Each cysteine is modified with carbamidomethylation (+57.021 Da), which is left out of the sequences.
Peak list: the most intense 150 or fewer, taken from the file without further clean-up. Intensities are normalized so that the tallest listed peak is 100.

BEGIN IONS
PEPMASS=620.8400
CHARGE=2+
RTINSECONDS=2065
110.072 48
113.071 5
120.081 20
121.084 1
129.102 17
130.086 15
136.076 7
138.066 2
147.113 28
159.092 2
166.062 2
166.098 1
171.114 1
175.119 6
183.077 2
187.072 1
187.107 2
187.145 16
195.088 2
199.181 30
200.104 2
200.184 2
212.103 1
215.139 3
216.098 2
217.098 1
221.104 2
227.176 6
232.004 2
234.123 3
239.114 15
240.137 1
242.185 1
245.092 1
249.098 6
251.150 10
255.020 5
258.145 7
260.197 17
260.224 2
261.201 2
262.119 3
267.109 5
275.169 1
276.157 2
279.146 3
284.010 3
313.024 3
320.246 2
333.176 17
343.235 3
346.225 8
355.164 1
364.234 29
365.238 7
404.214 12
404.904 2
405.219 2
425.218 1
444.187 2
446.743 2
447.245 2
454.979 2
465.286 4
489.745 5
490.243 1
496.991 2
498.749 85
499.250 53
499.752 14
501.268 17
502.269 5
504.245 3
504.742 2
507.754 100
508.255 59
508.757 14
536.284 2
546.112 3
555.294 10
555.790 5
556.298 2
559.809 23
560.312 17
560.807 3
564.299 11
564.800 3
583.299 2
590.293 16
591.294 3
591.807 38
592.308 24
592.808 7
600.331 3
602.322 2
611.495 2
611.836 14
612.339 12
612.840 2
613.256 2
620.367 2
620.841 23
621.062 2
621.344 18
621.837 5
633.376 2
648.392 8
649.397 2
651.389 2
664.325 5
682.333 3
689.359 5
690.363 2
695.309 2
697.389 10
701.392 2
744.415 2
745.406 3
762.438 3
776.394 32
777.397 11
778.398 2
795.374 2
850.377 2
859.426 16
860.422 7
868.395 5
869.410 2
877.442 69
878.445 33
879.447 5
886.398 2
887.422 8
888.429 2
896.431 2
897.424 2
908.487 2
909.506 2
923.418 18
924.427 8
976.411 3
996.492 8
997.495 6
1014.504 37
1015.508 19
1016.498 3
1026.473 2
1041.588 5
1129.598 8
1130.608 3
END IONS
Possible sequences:
* IIHTSVWAGQ(+0.98)K: 0.99
Molecular formula: C57H89N15O16; Protein: Pre-mRNA-processing-splicing factor 8 (PRPF8, Q6P2Q9); Taxon: Homo sapiens; Measured neutral mass: 1239.665 Da; Stretches of unproven order: none
Labelled peaks: [(147.113, "y1"), (276.157, "y2"), (333.176, "y3"), (404.214, "y4"), (590.293, "y5"), (689.359, "y6"), (776.394, "y7"), (877.442, "y8"), (1014.504, "y9"), (507.754, "y9 2+"), (564.299, "y10 2+"), (227.176, "b2"), (364.234, "b3"), (465.286, "b4"), (651.389, "b6"), (908.487, "b8"), (129.102, "y1-H2O"), (130.086, "y1-NH3"), (258.145, "y2-H2O"), (859.426, "y8-H2O"), (996.492, "y9-H2O"), (498.749, "y9-H2O 2+"), (555.294, "y10-H2O 2+"), (346.225, "b3-H2O"), (633.376, "b6-H2O"), (199.181, "a2"), (611.836, "prec-H2O 2+"), (620.841, "prec 2+"), (187.072, "int(GQ(+0.98))"), (187.107, "int(SV)"), (221.104, "int(HT-H2O)"), (239.114, "int(HT)"), (251.150, "int(IH)"), (425.218, "int(HTSV)"), (444.187, "int(WAGQ(+0.98))"), (110.072, "imm H"), (159.092, "imm W"), (200.184, "a2 isotope"), (365.238, "b3 isotope"), (405.219, "y4 isotope"), (499.250, "y9-H2O 2+ isotope"), (499.752, "y9-H2O 2+ 2nd isotope"), (508.255, "y9 2+ isotope"), (508.757, "y9 2+ 2nd isotope"), (564.800, "y10 2+ isotope"), (591.294, "y5 isotope"), (612.339, "prec-H2O 2+ isotope"), (612.840, "prec-H2O 2+ 2nd isotope"), (621.344, "prec 2+ isotope"), (690.363, "y6 isotope"), (777.397, "y7 isotope"), (778.398, "y7 2nd isotope"), (860.422, "y8-H2O isotope"), (878.445, "y8 isotope"), (879.447, "y8 2nd isotope"), (997.495, "y9-H2O isotope"), (1015.508, "y9 isotope")]

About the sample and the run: Species sampled: Homo sapiens. Digestion: trypsin. Ion dissociation was performed by HCD.